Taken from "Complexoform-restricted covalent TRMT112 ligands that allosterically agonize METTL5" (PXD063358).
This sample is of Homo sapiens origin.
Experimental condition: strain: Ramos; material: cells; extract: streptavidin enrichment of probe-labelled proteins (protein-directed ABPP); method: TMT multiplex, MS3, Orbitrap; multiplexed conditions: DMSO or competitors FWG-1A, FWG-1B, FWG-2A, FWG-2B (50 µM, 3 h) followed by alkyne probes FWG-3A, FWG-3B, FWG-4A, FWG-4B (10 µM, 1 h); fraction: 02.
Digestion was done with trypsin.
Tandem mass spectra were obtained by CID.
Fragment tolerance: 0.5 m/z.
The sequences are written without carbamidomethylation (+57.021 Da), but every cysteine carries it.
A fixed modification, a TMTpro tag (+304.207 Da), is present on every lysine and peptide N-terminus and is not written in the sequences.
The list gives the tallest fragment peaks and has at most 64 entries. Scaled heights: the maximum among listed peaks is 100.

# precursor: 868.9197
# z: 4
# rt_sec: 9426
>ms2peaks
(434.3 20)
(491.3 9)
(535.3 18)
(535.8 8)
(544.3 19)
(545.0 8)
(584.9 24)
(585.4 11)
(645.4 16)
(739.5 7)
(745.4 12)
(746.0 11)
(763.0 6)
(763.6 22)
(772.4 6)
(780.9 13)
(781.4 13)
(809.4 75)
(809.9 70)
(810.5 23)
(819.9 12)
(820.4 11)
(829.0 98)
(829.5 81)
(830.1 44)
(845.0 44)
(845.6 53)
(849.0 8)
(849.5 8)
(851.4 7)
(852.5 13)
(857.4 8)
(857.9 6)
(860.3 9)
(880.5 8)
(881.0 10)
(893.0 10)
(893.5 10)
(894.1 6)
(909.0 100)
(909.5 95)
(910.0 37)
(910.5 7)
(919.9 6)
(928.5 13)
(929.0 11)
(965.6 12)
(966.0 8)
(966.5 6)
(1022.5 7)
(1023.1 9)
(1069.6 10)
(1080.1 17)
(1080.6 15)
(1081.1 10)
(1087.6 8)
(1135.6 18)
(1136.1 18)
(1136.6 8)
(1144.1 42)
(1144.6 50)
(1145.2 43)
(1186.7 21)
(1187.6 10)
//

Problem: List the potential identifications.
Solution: EGPGPEDTVQDNLGAAGAEEEQEEHQK 0.99

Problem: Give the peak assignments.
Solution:
- y4, 845.6
- y9 2+, 745.4
- y10 2+, 780.9
- y11 2+, 809.4
- y12 2+, 845.0
- y13 2+, 880.5
- y14 2+, 909.0
- y15 2+, 965.6
- y16 2+, 1022.5
- y17 2+, 1080.1
- y18 2+, 1144.1
- b1, 434.3
- b2, 491.3
- b4, 645.4
- b8, 1087.6
- b9, 1186.7
- b13 2+, 829.0
- b14 2+, 857.4
- b15 2+, 893.0
- b16 2+, 928.5
- b8-H2O, 1069.6
- b9 13C, 1187.6

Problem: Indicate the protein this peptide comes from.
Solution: Lymphocyte-specific protein 1 (LSP1, P33241), residues 143 to 169.

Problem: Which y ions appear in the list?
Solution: y4, y9, y10, y11, y12, y13, y14, y15, y16, y17 and y18.

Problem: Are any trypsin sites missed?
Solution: No.

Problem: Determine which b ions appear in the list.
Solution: b1, b2, b4, b8, b9, b13, b14, b15 and b16.